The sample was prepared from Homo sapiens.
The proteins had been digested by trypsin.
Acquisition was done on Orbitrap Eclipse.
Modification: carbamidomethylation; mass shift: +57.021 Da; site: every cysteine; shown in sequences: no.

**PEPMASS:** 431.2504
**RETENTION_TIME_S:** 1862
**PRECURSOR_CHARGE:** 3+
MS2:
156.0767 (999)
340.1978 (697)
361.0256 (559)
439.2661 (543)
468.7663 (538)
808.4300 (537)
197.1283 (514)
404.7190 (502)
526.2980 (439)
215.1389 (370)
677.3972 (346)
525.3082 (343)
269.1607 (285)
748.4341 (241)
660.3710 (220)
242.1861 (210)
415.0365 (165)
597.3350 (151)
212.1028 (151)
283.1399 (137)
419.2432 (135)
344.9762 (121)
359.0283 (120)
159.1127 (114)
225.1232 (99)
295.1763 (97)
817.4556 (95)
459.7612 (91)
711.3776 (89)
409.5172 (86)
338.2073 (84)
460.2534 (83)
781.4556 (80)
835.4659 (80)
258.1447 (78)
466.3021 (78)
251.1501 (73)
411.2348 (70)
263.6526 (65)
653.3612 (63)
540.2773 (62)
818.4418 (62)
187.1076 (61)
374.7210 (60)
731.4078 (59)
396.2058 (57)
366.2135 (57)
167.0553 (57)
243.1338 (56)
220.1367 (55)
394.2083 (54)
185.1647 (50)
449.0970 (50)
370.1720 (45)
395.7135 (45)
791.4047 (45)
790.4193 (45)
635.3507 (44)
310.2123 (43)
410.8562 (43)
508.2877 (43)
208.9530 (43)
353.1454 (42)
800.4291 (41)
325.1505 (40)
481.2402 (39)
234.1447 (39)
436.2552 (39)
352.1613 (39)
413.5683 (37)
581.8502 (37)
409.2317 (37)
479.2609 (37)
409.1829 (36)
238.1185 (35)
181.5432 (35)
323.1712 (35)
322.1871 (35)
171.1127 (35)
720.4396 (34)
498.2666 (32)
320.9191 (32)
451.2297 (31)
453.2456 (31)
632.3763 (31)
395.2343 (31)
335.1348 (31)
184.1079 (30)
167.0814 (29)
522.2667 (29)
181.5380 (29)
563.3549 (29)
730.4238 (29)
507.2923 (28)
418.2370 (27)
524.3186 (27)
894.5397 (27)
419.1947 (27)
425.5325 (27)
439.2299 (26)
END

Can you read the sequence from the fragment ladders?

The neutral mass of the precursor (m/z 431.2504, 3+) is 1290.729 Da.

y-ion ladder, read starting at the C-terminus, from H2O plus a proton (19.018):
y1 156.0767: +137.0589 = H
y2 269.1607: +113.0840 = L/I
y3 340.1978: +71.0371 = A
y4 439.2661: +99.0683 = V
y5 526.2980: +87.0319 = S
y6 597.3350: +71.0370 = A
y7 711.3776: +114.0426 = N
y8 808.4300: +97.0524 = P
Remainder from the last y ion to MH+: 483.31 = a stretch of undetermined residues

The steps fix <483.31>PNASVALH, where a mass stands for residues that they leave open. L stands for leucine or isoleucine, which have the same mass.

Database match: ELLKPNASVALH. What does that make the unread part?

ELLK accounts for the 483.31 gap (calc. 483.306).
Total: 1290.730 Da calculated, 1290.729 Da from the precursor.

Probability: 99%
Identified fragments: y1 156.08; y3 340.20; y4 439.27; y9(2+) 468.77; y8 808.43; y8(2+) 404.72; y5 526.30; a2 215.14; b6-H2O 677.40; y10(2+) 525.31; y2 269.16; b7-H2O 748.43; int(LK) 242.19; y6 597.34; int(PN) 212.10; int(PNA) 283.14; int(SV-CO) 159.11; b2-H2O 225.12; y9-H2O(2+) 459.76; y7 711.38; b3-H2O 338.21; y9-NH3(2+) 460.25; b8-H2O 835.47; int(ASV) 258.14; b4-H2O 466.30; y2-H2O 251.15; int(KPNA) 411.23; y5(2+) 263.65; int(PNASVA) 540.28; int(SV) 187.11; b7-H2O(2+) 374.72; y8-NH3(2+) 396.21; b2 243.13; y4(2+) 220.14; int(PNAS) 370.17; y8-H2O(2+) 395.71; y8-NH3 791.40; y8-H2O 790.42; y5-H2O 508.29; b4-NH3(2+) 234.14; y11(2+) 581.85; y3-H2O 322.19; int(VA) 171.11; int(PN-CO) 184.11; b5-H2O 563.35; b8-H2O(2+) 418.24